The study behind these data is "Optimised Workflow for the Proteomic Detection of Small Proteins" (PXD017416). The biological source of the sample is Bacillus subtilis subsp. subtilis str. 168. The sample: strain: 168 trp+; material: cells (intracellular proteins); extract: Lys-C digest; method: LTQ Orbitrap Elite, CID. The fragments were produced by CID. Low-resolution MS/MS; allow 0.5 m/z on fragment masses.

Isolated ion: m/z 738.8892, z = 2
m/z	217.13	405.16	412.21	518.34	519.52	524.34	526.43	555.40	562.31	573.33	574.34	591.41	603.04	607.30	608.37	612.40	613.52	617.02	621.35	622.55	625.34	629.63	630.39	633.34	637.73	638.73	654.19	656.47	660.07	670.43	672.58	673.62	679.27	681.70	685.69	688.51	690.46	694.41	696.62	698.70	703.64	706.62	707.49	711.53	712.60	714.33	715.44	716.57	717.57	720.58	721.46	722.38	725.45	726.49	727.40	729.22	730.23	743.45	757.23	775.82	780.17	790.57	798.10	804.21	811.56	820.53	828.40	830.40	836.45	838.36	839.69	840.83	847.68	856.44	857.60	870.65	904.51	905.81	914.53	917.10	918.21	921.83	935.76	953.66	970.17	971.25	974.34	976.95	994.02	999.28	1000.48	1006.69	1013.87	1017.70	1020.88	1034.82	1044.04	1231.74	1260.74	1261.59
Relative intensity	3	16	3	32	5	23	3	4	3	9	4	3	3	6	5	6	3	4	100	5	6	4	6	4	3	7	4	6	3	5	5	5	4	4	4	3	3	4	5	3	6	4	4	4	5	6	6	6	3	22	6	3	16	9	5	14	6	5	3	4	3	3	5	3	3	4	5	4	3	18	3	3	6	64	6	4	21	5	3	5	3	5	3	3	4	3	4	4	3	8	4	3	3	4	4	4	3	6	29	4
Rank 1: AESGDLGILPGHIPT (99%)
Modified residues: none | Chemical formula: C65H105N17O22 | Monoisotopic mass: 1475.7620 Da | Precursor error: +1.2 ppm | Backbone bonds with an ion: 7 of 14 | From protein: ATP synthase epsilon chain (atpC, P37812) | Residues: 27-41 | Species: Bacillus subtilis | Observed mass: 1475.764 Da
Ions assigned: y6 at 621.35, b9 at 856.44, b13 at 1260.74, y5 at 524.34, y9 at 904.51, b9-H2O at 838.36, b8-H2O at 725.45, b8-H2O M+1 at 726.49, b6 at 573.33, b7-H2O at 612.40, y8 at 847.68, b9 M+1 at 857.60, b7 at 630.39, b8 at 743.45, b6-H2O at 555.40, b6 M+1 at 574.34, y10 at 1017.70, b13 M+1 at 1261.59, b10 at 953.66, y2 at 217.13, b7-H2O M+1 at 613.52